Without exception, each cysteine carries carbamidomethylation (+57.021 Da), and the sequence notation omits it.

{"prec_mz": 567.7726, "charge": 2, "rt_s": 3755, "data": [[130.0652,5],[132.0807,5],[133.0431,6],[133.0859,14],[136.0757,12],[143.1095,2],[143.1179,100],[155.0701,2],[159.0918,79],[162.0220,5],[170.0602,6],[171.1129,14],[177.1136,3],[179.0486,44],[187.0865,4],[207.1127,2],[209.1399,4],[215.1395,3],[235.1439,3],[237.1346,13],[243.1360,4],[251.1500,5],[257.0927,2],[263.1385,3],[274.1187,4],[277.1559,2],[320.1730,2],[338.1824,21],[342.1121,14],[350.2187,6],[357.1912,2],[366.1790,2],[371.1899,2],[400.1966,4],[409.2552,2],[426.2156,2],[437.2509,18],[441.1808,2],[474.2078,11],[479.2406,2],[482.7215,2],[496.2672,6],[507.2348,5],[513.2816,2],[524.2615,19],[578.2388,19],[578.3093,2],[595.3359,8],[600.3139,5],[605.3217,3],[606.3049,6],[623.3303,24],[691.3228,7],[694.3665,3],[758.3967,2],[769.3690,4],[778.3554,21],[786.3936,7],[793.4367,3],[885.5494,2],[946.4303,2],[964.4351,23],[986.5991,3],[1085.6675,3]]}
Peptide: GIWSIHVYC
Probability correct: 0.99
PTMs: only the fixed ones; Intensity explained: 74%; Backbone bonds with an ion: 7 of 8; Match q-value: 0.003; Source protein: UDP-N-acetylhexosamine pyrophosphorylase (UAP1, Q16222); Specificity: one end was not made by the enzyme
Matched peaks:
133.0431 → imm(C(cam))
136.0757 → imm(Y)
143.1179 → a(2)
159.0918 → imm(W)
171.1129 → b(2)
179.0486 → y(1)
209.1399 → internal-HV-CO
235.1439 → internal-VY-CO
237.1346 → internal-HV
251.1500 → internal-IH
263.1385 → internal-VY
274.1187 → internal-WS
320.1730 → internal-SIH-H2O
338.1824 → internal-SIH
342.1121 → y(2)
350.2187 → internal-IHV
357.1912 → b(3)
400.1966 → internal-HVY
426.2156 → b(4)-H2O
437.2509 → internal-SIHV
441.1808 → y(3)
482.7215 → y(7)++
513.2816 → internal-IHVY
524.2615 → internal-WSIH
578.2388 → y(4)
691.3228 → y(5)
694.3665 → b(6)
778.3554 → y(6)
793.4367 → b(7)
946.4303 → y(7)-H2O
964.4351 → y(7)

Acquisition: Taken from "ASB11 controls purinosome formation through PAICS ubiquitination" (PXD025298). Sample organism: Homo sapiens. Conditions of this sample: material: kidney cells; treatment: proteasome inhibitor MG132; dose: 1 mM; time: 16 hours; medium: SILAC DMEM with 10% dialyzed fetal bovine serum; extract: K-ε-GG ubiquitin remnant peptide enrichment; method: SILAC (heavy Arg10/Lys6 vs light), Orbitrap Elite; silac mix: ASB11 overexpression (heavy) vs empty vector (light). Digested with trypsin. Fragmentation was carried out by HCD.